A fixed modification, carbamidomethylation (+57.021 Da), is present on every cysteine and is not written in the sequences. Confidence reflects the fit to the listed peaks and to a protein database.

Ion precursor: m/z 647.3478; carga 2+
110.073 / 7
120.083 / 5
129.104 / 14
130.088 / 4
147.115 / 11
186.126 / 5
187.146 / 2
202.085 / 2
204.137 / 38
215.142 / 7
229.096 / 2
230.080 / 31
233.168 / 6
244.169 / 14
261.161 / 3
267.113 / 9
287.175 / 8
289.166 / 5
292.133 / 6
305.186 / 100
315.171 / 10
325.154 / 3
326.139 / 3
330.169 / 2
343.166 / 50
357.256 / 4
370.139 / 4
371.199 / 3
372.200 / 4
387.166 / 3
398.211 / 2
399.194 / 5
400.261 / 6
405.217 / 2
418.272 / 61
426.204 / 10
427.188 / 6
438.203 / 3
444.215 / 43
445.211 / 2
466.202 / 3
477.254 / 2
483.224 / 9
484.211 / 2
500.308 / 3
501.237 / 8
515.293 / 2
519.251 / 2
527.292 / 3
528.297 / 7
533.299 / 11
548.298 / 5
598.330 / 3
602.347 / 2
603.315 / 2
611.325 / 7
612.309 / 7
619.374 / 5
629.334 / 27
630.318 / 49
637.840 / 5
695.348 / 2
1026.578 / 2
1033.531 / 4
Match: LFDQESAKVEK
Posterior probability: 0.40
Other possibilities: other (0.60)
Peaks accounted for: 147.12 (y1), 233.17 (a2), 120.08 (F immonium), 1033.53 (y9), 130.09 (y1-17), 261.16 (b2)

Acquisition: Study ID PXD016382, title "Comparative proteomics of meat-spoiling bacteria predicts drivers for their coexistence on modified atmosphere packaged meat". Sample details: material: bacterial cells; medium: meat simulation medium; time: exponential growth phase. Enzyme: trypsin. The measurements used Q Exactive HF-X as the mass spectrometer and HCD for fragmentation.